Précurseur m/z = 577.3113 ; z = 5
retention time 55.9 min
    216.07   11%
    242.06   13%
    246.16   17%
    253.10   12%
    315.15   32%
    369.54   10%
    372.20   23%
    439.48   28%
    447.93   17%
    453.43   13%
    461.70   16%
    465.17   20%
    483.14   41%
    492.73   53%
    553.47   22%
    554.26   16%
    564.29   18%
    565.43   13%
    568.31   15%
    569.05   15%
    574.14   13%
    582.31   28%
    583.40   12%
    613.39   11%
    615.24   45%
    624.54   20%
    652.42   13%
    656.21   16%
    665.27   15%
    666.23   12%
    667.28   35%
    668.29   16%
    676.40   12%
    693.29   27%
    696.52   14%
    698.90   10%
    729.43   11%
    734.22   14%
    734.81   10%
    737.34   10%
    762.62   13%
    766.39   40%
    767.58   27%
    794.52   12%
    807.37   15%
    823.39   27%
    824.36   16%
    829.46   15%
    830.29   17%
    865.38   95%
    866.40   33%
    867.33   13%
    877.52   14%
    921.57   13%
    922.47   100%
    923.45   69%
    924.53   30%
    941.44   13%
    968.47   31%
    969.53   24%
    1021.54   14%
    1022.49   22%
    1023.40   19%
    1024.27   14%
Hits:
* HDETVTNDEIAADLKEHVIKPVIPAK (very likely, 90%)
PTMs: none
Molecular formula: C127H208N34O42
Theoretical neutral mass: 2881.5185 Da
Intensity explained: 24%
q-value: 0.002
Precursor neutral mass: 2881.520 Da
Specificity: one end was not made by the enzyme
Order not fixed by the main ion series: H1-D2, E3-T4, T6-E9, I10-A11, A12-K20, P21-I23, P24-K26
Ions assigned:
- y3, 315.15
- y6, 624.54
- y15^2, 829.46
- y17^2, 921.57
- b2, 253.10
- b4, 483.14
- b4^2, 242.06
- b5, 582.31
- b11^2, 613.39
- b4-H2O, 465.17
- b5-H2O, 564.29
- b6-H2O, 665.27
- y8 or y16^2, 865.38
- b5+i, 583.40

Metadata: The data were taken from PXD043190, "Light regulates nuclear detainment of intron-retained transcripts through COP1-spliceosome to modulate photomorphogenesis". Taxonomy: Arabidopsis thaliana. Recorded for this sample: genotype: DCS6 overexpression (YFP tag); treatment: immunoprecipitation bait DCS6 (YFP tag). Proteins were subjected to digestion with trypsin. Fragmentation was carried out by HCD, with Orbitrap Fusion as the instrument. Fragment tolerance: 0.5 m/z.